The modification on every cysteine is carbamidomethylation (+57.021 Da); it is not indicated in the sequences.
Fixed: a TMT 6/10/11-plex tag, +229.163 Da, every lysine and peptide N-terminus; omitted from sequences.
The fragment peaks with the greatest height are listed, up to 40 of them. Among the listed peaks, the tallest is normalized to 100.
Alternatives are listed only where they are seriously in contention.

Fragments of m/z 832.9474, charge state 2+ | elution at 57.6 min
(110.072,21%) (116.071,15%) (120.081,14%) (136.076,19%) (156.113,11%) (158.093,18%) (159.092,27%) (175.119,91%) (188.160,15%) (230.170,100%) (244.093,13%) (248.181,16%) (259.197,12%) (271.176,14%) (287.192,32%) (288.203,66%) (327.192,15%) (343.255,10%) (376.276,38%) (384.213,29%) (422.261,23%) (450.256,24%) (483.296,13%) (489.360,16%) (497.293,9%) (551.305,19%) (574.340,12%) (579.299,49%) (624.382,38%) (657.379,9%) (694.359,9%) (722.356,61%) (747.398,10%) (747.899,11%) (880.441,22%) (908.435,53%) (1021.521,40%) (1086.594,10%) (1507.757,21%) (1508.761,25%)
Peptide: GYEE(me)WLLNEIR, high, 90%
Elemental formula: C74[13C]4H118N17[15N]O22
Peaks accounted for: 175.119 is y1 | 288.203 is y2 | 1086.594 is y8 | 287.192 is b1 | 450.256 is b2 | 579.299 is b3 | 722.356 is b4 | 908.435 is b5 | 1021.521 is b6 | 158.093 is y1-NH3 | 271.176 is y2-NH3 | 259.197 is a1 | 422.261 is a2 | 551.305 is a3 | 694.359 is a4 | 880.441 is a5 | 244.093 is int NE | 136.076 is immonium Y | 159.092 is immonium W | 230.170 is whole tag

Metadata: The sample material stems from Mus musculus. Conditions of this sample: strain: C57BL/6 background; material: tibialis anterior muscle; health: mixed: healthy and Duchenne muscular dystrophy models; time: 16 weeks of age; multiplexed genotypes: wild type, mdx, mdx52 (3 mice each); fraction: IEF fraction 49. The protein sample was treated with trypsin for digestion. MS2 spectra: HCD, acquired on Q Exactive.